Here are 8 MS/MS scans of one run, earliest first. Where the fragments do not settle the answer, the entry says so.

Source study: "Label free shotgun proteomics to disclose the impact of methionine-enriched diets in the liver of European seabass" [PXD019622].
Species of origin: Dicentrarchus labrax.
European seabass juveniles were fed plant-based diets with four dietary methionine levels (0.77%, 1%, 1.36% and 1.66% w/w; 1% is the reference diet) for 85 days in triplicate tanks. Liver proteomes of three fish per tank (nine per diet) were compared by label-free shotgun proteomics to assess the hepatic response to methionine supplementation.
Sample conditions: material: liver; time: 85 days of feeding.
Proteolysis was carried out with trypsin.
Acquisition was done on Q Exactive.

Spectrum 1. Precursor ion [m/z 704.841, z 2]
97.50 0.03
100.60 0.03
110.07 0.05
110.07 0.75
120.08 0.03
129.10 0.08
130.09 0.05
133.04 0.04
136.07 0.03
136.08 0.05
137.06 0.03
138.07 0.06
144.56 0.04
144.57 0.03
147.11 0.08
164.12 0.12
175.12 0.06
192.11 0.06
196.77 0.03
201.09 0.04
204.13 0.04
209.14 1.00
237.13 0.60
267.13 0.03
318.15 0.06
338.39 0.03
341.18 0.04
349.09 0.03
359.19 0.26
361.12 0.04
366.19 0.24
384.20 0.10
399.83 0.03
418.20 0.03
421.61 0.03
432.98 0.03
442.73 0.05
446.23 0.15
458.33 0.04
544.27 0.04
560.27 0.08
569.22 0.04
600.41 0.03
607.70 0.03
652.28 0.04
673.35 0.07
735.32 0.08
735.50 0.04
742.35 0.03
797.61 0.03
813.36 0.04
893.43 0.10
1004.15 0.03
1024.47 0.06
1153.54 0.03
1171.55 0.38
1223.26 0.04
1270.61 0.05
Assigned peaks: 147.11 = y1 | 359.19 = y3 | 446.23 = y4 | 560.27 = y5 | 673.35 = y6 | 893.43 = y8 | 1024.47 = y9 | 1171.55 = y10 | 1270.61 = y11 | 237.13 = b2 | 384.20 = b3 | 735.32 = b6 | 129.10 = y1-H2O | 130.09 = y1-NH3 | 341.18 = y3-H2O | 1153.54 = y10-H2O | 366.19 = b3-H2O | 209.14 = a2 | 110.07 = immonium H | 120.08 = immonium F | 136.08 = immonium Y
Peptide matches:
1. HVFMGYLNSPDK isolated at M+1 [99%]
Calculated monoisotopic mass: 1406.6653 Da | Observed mass: 1407.667 Da (M+1 peak)

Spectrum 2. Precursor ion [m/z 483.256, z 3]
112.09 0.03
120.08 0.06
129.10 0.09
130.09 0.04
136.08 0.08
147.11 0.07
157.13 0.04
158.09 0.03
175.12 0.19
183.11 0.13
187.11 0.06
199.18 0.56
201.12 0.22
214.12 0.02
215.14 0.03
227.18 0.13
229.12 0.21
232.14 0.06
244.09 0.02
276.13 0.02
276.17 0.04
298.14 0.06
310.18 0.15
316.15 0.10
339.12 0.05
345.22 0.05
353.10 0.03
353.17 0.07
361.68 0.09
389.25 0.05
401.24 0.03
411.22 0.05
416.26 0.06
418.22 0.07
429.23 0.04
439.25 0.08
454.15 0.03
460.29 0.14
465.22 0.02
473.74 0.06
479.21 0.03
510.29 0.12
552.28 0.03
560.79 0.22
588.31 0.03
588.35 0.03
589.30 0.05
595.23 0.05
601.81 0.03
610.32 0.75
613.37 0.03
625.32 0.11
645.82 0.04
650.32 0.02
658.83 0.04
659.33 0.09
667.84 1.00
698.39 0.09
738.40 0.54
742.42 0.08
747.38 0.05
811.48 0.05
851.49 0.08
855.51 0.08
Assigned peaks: 175.12 = y1 | 276.17 = y2 | 389.25 = y3 | 460.29 = y4 | 588.35 = y5 | 742.42 = y7 | 855.51 = y8 | 560.79 = y10²⁺ | 610.32 = y11²⁺ | 667.84 = y12²⁺ | 229.12 = b2 | 158.09 = y1-NH3 | 552.28 = y10-NH3²⁺ | 601.81 = y11-NH3²⁺ | 658.83 = y12-H2O²⁺ | 659.33 = y12-NH3²⁺ | 310.18 = b3-H2O | 201.12 = a2 | 214.12 = int(VN) | 215.14 = int(LT) | 112.09 = immonium R-NH3
Peptide matches:
1. IDVNEIGPQALTR with a sodium ion in place of a proton (+21.982 Da); the site is not settled [90%]
Observed mass: 1446.746 Da

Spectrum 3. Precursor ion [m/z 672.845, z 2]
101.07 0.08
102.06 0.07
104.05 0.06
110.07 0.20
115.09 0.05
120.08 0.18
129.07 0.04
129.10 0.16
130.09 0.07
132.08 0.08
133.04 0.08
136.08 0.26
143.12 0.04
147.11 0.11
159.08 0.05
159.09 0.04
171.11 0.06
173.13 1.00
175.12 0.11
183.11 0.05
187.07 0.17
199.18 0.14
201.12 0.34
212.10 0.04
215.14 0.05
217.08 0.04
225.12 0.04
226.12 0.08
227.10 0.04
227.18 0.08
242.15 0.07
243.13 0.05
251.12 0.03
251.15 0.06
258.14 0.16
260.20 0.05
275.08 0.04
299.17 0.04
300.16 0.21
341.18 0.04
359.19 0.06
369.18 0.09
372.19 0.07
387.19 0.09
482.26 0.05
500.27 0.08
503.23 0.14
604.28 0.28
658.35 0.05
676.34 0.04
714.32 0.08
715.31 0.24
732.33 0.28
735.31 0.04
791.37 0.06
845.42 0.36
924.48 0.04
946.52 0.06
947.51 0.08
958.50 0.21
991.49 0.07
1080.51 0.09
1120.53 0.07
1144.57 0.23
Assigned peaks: 147.11 = y1 | 372.19 = y4 | 503.23 = y5 | 604.28 = y6 | 732.33 = y7 | 845.42 = y8 | 958.50 = y9 | 1144.57 = y11 | 201.12 = b2 | 258.14 = b3 | 387.19 = b4 | 500.27 = b5 | 129.10 = y1-H2O | 130.09 = y1-NH3 | 714.32 = y7-H2O | 715.31 = y7-NH3 | 183.11 = b2-H2O | 369.18 = b4-H2O | 482.26 = b5-H2O | 173.13 = a2 | 359.19 = a4 | 129.07 = int(GA) | 143.12 = int(LG-CO) | 159.08 = int(GE-CO) | 171.11 = int(LG) | 187.07 = int(GE) | 199.18 = int(LI-CO) | 215.14 = int(EL-CO) | 225.12 = int(EL-H2O) | 227.18 = int(LI) | 242.15 = int(IQ) | 243.13 = int(EL) | 300.16 = int(LGE) | 101.07 = immonium Q | 102.06 = immonium E | 104.05 = immonium M
Peptide matches:
1. SLGELIQTMN(-17.03)GAK [75%]
Observed mass: 1343.675 Da

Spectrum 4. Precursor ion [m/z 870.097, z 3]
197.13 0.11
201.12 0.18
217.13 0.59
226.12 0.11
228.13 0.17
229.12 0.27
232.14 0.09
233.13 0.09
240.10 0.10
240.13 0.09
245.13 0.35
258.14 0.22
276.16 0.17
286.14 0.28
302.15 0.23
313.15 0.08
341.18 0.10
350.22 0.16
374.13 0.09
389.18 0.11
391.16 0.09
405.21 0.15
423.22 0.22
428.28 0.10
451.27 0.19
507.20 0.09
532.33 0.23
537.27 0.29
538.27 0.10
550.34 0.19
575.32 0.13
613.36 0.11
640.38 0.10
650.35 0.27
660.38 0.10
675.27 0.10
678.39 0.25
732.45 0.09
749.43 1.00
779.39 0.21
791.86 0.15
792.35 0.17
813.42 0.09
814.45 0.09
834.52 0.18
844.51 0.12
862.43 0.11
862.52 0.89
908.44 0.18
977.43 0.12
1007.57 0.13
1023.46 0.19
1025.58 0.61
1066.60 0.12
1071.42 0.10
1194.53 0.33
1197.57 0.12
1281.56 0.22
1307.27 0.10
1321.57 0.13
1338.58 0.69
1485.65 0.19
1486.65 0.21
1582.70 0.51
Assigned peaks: 276.16 = y2 | 423.22 = y3 | 537.27 = y4 | 650.35 = y5 | 779.39 = y6 | 908.44 = y7 | 1023.46 = y8 | 1194.53 = y10 | 1281.56 = y11 | 1338.58 = y12 | 1485.65 = y13 | 1582.70 = y14 | 791.86 = y14²⁺ | 350.22 = b3 | 451.27 = b4 | 550.34 = b5 | 678.39 = b6 | 749.43 = b7 | 862.52 = b8 | 1025.58 = b9 | 258.14 = y2-H2O | 405.21 = y3-H2O | 217.13 = b4-H2O²⁺ | 532.33 = b5-H2O | 660.38 = b6-H2O | 844.51 = b8-H2O | 1007.57 = b9-H2O | 834.52 = a8 | 201.12 = int(TV) | 228.13 = int(VQ) | 245.13 = int(PF) | 302.15 = int(PFG) | 374.13 = int(SGND) | 389.18 = int(PFGS) | 391.16 = int(NFE) | 792.35 = y14²⁺ isotope | 1486.65 = y13 isotope
Peptide matches:
1. VLHTVQALYPFGSGNDEELNFEK isolated at M+1 [99%]
Calculated monoisotopic mass: 2606.2653 Da | Protein match: Cytoplasmic protein (NCK1, E6ZIW9) | Observed mass: 2607.269 Da (M+1 peak)

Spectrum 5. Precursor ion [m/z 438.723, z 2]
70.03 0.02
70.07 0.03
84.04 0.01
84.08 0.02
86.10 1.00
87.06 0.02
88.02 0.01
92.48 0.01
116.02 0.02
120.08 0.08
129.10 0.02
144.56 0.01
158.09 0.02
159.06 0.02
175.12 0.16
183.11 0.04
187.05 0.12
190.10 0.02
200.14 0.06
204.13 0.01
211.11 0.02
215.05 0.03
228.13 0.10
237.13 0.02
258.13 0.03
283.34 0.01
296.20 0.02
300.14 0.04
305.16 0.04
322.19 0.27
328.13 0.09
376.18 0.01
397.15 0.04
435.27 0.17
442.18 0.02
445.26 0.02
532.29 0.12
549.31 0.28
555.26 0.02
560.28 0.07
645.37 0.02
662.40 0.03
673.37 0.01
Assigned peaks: 175.12 = y1 | 322.19 = y2 | 435.27 = y3 | 549.31 = y4 | 662.40 = y5 | 215.05 = b2 | 328.13 = b3 | 442.18 = b4 | 555.26 = b5 | 158.09 = y1-NH3 | 305.16 = y2-NH3 | 532.29 = y4-NH3 | 645.37 = y5-NH3 | 116.02 = a1 | 187.05 = a2 | 300.14 = a3 | 200.14 = int(LN-CO) | 228.13 = int(LN) | 86.10 = immonium L/I | 87.06 = immonium N | 120.08 = immonium F
Peptide matches:
1. C(+39.99)ALNIFR [75%]
Observed mass: 875.431 Da

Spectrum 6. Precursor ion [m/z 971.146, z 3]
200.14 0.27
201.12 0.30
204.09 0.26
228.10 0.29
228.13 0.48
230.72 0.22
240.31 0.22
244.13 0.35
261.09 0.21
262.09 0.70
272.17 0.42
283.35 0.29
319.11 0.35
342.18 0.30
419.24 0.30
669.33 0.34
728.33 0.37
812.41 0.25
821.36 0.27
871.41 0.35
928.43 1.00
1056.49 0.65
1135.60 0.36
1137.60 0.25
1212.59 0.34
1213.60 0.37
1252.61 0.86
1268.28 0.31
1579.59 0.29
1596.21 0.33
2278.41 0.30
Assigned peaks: 272.17 = y2 | 419.24 = y3 | 669.33 = y5 | 871.41 = y7 | 928.43 = y8 | 1056.49 = y9 | 1252.61 = y11
Peptide matches:
1. LTEQVLN(+0.98)TVQGISC(+57.02)NPVQGAMYSFPR isolated at M+1 [35%]
2. LTEQVLNTVQGISC(+57.02)N(+0.98)PVQGAMYSFPR isolated at M+1 [25%]
3. LTEQVLNTVQGISC(+57.02)NPVQGAMYSFPR isolated at M+2 [10%]
4. LTEQVLNTVQ(+0.98)GISC(+57.02)NPVQGAMYSFPR isolated at M+1 [10%]
The 1 Da shift has two readings: isotope or deamidation.
Observed mass: 2910.416 Da (M+1 peak)

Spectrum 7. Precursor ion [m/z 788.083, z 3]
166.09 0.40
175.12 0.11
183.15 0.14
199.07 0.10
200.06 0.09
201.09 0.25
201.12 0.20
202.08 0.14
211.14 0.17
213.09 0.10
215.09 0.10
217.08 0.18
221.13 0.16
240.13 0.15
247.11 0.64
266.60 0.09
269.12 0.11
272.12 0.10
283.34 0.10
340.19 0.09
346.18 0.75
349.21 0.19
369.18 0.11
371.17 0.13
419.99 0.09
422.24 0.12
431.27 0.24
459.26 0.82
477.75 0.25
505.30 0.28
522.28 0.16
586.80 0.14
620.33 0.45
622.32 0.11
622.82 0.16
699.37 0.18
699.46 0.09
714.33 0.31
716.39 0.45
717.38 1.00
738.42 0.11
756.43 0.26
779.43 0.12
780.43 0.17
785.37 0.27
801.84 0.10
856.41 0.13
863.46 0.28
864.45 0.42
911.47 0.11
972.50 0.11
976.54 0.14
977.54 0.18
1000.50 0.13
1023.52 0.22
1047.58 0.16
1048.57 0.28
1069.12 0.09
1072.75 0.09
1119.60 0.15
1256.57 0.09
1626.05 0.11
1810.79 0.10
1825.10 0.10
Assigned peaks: 349.21 = y3 | 505.30 = y5 | 620.33 = y6 | 717.38 = y7 | 864.45 = y8 | 977.54 = y9 | 1048.57 = y10 | 1119.60 = y11 | 247.11 = b2 | 346.18 = b3 | 459.26 = b4 | 756.43 = b7 | 972.50 = b9 | 699.37 = y7-H2O | 738.42 = b7-H2O | 431.27 = a4 | 183.15 = int(IP-CO) | 199.07 = int(SE-H2O) | 201.09 = int(EA) | 201.12 = int(SL) | 211.14 = int(IP) | 213.09 = int(PN(+0.98)) | 217.08 = int(SE) | 272.12 = int(AEA) | 369.18 = int(PN(+0.98)GV)
Peptide matches:
1. VM(+15.99)VIPSLSEAEAAALFPN(+0.98)GVTTK [90%]
Calculated monoisotopic mass: 2361.2138 Da | Observed mass: 2361.227 Da

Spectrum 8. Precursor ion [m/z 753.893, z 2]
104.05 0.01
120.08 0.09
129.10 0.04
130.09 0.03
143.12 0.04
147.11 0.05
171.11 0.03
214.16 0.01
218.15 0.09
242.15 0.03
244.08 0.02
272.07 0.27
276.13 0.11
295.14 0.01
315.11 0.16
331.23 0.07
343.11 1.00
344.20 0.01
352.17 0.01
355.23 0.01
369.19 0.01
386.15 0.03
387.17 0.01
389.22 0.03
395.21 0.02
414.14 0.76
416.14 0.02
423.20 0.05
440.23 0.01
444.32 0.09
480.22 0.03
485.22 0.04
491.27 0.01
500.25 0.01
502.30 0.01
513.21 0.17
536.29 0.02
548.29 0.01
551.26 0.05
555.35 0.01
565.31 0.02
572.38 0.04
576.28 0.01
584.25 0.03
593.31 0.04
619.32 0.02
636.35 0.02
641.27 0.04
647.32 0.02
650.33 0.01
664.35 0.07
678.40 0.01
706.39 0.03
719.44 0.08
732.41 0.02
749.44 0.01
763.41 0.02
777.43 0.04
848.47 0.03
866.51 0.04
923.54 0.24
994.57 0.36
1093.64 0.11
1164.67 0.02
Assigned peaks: 147.11 = y1 | 218.15 = y2 | 331.23 = y3 | 444.32 = y4 | 572.38 = y5 | 719.44 = y6 | 866.51 = y7 | 923.54 = y8 | 994.57 = y9 | 1093.64 = y10 | 1164.67 = y11 | 272.07 = b3 | 343.11 = b4 | 414.14 = b5 | 513.21 = b6 | 584.25 = b7 | 641.27 = b8 | 129.10 = y1-H2O | 130.09 = y1-NH3 | 555.35 = y5-NH3 | 244.08 = a3 | 315.11 = a4 | 386.15 = a5 | 485.22 = a6 | 143.12 = int(AV-CO) | 171.11 = int(AV) | 214.16 = int(QI-CO) | 242.15 = int(QI) | 276.13 = int(FQ) | 295.14 = int(FF) | 352.17 = int(GFF) | 355.23 = int(QIL) | 389.22 = int(FQI) | 423.20 = int(FFQ) | 480.22 = int(GFFQ) | 502.30 = int(FQIL) | 536.29 = int(FFQI) | 120.08 = immonium F
Peptide matches:
1. C(+39.99)GAAAVAGFFQILAK [70%]
Observed mass: 1505.771 Da